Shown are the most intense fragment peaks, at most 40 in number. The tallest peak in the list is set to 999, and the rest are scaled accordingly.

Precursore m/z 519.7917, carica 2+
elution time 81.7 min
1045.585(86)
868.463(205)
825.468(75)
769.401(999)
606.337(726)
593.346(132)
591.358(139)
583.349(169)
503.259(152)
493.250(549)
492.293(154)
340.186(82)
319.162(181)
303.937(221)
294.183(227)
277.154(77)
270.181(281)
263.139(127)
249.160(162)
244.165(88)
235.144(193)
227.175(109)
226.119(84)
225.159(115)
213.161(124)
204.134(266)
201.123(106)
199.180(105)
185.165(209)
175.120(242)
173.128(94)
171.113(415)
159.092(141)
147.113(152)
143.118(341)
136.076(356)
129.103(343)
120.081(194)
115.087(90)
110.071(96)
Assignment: GLVYIFNGR
Probability: 0.99
Competing matches: -
Elemental formula: C49H75N13O12
Precursor mass error: +2.9 ppm
Share of listed intensity explained: 60%
Bond coverage: 5 of 8
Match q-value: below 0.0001
Protein's organism: Mus musculus
Precursor neutral mass: 1037.569 Da
Order taken from the database: G1-L2, F6-G8
Peak annotations: y6 at 769.401, y5 at 606.337, y4 at 493.250, b2 at 171.113, immonium Y at 136.076, a2 at 143.118, b3 at 270.181, y1 at 175.120, int LV-28 at 185.165, y7 at 868.463, immonium F at 120.081, int VY-28 at 235.144, int YI-28 at 249.160, int VY at 263.139, int LV at 213.161, int YI at 277.154

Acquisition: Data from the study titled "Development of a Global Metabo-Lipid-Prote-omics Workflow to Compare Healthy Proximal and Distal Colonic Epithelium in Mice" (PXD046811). The sample was taken from Mus musculus. Recorded for this sample: genotype: wild type; health: healthy. Proteolysis was carried out with trypsin. Fragmentation was carried out by HCD, with Q Exactive HF-X as the instrument.